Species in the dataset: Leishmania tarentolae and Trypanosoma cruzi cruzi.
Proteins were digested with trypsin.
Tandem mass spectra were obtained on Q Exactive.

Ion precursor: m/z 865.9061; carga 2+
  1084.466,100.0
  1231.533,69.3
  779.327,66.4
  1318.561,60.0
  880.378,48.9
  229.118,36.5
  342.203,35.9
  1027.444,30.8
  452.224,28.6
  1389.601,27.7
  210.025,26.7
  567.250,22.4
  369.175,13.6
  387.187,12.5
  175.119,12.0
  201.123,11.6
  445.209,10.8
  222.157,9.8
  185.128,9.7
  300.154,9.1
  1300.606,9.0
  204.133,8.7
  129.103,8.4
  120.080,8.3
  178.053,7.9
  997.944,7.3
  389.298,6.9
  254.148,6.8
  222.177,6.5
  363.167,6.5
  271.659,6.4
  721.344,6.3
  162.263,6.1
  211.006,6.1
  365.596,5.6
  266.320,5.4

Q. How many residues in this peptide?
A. Number of residues: 15.

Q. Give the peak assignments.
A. [(120.080, "F immonium"), (175.119, "y1+"), (185.128, "LA internal"), (201.123, "a2+"), (229.118, "b2+"), (300.154, "DLA internal"), (342.203, "b3+"), (363.167, "ASFG internal"), (387.187, "DLAS internal"), (452.224, "y3+"), (567.250, "y4+"), (779.327, "y6+"), (880.378, "y7+"), (1027.444, "y8+"), (1084.466, "y9+"), (1231.533, "y10+"), (1318.561, "y11+"), (1389.601, "y12+")]

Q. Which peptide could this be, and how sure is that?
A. LDLASFGFTPDDYNR
How sure: 99%

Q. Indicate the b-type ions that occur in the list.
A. b2 and b3.